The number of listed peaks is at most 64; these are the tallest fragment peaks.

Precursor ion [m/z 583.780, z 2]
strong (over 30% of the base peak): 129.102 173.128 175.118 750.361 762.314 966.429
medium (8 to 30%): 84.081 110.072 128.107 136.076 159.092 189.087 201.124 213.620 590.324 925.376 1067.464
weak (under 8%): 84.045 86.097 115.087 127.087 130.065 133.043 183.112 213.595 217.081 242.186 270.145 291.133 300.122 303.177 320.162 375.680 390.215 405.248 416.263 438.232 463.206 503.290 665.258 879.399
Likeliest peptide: VTSEC[Carbamidomethyl]SSLQR
Certainty: confident
Calculated monoisotopic mass: 1165.5397 Da
Explained intensity: 46%
Cleavages seen: 9 of 9
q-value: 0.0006
Protein: General vesicular transport factor p115 (DPMN_035638, A0A9D4M7N3)
Neutral mass: 1165.545 Da
Order not shown by the fragments: none
Explained peaks: y1 175.118, y2 303.177, y3 416.263, y4 503.290, y5 590.324, y6 750.361, y6++ 375.680, y7 879.399, y8 966.429, y9 1067.464, b2 201.124, b2-H2O 183.112, b3-H2O 270.145, a2 173.128, internal TS 189.087, internal SE 217.081, imm(E-H2O) 84.045, imm(L/I) 86.097, imm(C(cam)) 133.043
Further peaks fit a co-eluting peptide: LKYPSDC[Carbamidomethyl]QR/2 at m/z 583.78, with b2 242.186, b3 405.248, y3 463.206, y6 762.314, y7 925.376

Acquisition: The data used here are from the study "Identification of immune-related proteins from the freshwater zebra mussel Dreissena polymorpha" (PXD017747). The biological source of the sample is Dreissena polymorpha. The digestion used trypsin. The mass spectrometer was Q Exactive HF.